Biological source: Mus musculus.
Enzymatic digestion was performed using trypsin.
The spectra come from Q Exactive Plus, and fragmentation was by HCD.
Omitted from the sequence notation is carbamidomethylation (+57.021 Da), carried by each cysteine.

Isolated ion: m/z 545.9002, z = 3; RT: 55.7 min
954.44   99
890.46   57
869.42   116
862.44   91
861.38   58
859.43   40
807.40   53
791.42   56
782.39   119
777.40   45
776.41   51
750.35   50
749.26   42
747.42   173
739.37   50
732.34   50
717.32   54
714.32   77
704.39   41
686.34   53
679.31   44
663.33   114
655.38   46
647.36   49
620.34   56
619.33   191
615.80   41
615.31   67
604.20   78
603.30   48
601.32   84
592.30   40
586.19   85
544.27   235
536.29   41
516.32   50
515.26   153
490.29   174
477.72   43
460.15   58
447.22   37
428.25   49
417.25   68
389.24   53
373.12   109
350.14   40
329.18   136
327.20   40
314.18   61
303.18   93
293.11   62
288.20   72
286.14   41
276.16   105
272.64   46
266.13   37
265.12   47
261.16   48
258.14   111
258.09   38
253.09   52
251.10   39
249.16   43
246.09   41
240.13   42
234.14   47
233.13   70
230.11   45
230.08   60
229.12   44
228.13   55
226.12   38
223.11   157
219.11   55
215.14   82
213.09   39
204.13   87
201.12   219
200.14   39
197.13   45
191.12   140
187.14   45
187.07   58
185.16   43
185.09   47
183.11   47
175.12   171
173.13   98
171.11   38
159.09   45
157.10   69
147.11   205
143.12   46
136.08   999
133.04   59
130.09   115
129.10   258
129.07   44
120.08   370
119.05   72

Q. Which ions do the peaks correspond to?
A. 136.08 = immonium Y; 129.10 = y1-H2O; 147.11 = y1; 619.33 = y5; 490.29 = y4; 782.39 = y6; 869.42 = y7; 130.09 = y1-NH3; 258.14 = y2-H2O; 373.12 = PCD internal; 276.16 = y2; 586.19 = b6-H2O; 601.32 = y5-H2O; 604.20 = b6; 157.10 = a2; 133.04 = immonium C(cam); 460.15 = b4; 389.24 = y3; 185.09 = b2; 749.26 = b7-H2O

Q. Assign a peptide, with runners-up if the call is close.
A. SPCDSGYSYETIEK
Match confidence: 99%